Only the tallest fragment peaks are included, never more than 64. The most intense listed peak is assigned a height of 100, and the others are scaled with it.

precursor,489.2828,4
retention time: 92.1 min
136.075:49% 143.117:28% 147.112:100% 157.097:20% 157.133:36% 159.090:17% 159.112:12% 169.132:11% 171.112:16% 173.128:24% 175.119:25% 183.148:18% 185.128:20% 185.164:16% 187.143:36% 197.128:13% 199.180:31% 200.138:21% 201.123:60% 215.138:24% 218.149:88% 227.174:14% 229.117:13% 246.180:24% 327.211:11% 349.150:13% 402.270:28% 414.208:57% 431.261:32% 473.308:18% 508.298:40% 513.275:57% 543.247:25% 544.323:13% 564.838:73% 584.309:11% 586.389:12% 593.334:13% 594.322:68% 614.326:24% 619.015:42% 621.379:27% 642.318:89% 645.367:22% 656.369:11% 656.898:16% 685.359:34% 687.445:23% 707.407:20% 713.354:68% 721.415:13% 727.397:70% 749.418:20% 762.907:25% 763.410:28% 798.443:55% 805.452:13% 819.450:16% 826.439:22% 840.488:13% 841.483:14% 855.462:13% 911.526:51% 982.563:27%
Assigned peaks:
147.112 y1
218.149 y2
402.270 y4
508.298 y9++
564.838 y10++
621.379 y11++
656.898 y12++
721.415 y13++
619.015 y17+++
171.112 b2
327.211 b3
513.275 b5
642.318 b6
713.354 b7
826.439 b8
200.138 y2-H2O
201.123 y2-NH3
805.452 y15-H2O++
143.117 a2
614.326 a6
685.359 a7
798.443 a8
157.133 internal AL-CO
185.128 internal AL
187.143 internal LT-CO
197.128 internal LT-H2O
199.180 internal LL-CO
215.138 internal LT
227.174 internal LL
229.117 internal LD
414.208 internal ARAN[Deamidated]
ID: VARAN[Deamidated]EALLTRQLDAIAK
Probability: 0.95
Modified residues: deamidation on N5; Chemical formula: C84H148N26O27; Calculated mass: 1953.1007 Da; Error: +0.7 ppm; Matched intensity: 60%; Cleavages seen: 11 of 17; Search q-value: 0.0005; Precursor neutral mass: 1953.102 Da; Order not fixed by the main ion series: A4-N5, T10-D14, A15-I16

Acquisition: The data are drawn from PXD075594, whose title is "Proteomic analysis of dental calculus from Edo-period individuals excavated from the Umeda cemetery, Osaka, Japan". Palaeoproteomic analysis of dental calculus from premodern commoners buried in an urban cemetery, used to identify dietary proteins and assess the accessibility of food items. Calculus from each individual was extracted separately, and EDTA and pellet fractions were analysed by LC-MS/MS alongside bone collagen stable isotope analysis. Sample details: organism: Homo sapiens; material: dental calculus (archaeological). The peptides result from digestion with trypsin. Which instrument and fragmentation? Q Exactive Plus and HCD.